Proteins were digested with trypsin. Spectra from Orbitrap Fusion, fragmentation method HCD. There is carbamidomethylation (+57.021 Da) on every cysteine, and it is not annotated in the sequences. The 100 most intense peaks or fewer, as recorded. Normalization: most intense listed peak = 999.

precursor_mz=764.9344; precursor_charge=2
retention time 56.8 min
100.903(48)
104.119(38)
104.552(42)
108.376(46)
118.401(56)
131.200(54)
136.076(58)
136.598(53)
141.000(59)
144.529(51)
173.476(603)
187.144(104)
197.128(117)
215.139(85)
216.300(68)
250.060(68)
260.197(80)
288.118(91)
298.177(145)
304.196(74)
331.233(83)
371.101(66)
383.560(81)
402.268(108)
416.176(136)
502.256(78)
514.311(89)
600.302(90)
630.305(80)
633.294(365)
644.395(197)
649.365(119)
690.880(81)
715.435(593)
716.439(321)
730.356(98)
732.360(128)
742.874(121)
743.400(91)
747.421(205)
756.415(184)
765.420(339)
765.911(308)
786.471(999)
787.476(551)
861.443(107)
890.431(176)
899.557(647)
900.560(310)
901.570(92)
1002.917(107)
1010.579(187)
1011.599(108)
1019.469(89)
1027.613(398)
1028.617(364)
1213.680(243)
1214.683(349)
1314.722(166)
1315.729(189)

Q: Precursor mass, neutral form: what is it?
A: 1527.854 Da, which is the difference m/z − 1.00728 multiplied by 2.

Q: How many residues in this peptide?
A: A total of 15 residues.

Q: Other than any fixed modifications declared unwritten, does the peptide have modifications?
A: Negative.

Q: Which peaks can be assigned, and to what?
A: 187.144: a2, 197.128: b2-H2O, 215.139: b2, 260.197: y2, 288.118: int TGE, 298.177: b3-H2O, 331.233: y3, 402.268: y4, 416.176: int TGEQ, 502.256: b5, 514.311: y10²⁺, 630.305: b6, 644.395: y6, 715.435: y7, 716.439: y7 M+1, 743.400: b7, 756.415: parent-NH3²⁺, 786.471: y8, 787.476: y8 M+1, 899.557: y9, 900.560: y9 M+1, 901.570: y9 M+2, 1010.579: y10-NH3, 1027.613: y10, 1028.617: y10 M+1, 1213.680: y12, 1214.683: y12 M+1, 1314.722: y13, 1315.729: y13 M+1

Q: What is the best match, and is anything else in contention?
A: LTTGEQLAAELAALK
Conf.: 0.99

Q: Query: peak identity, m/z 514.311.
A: m/z 514.311 is due to y10²⁺, that is, the last 10 residues (QLAAELAALK), charge 2+.

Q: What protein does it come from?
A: Hsp70-like protein (fes1, B6JY95), residues 261 to 275.

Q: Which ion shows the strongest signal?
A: m/z 786.471 is identified as y8, representing the last 8 residues (AAELAALK), charge 1+.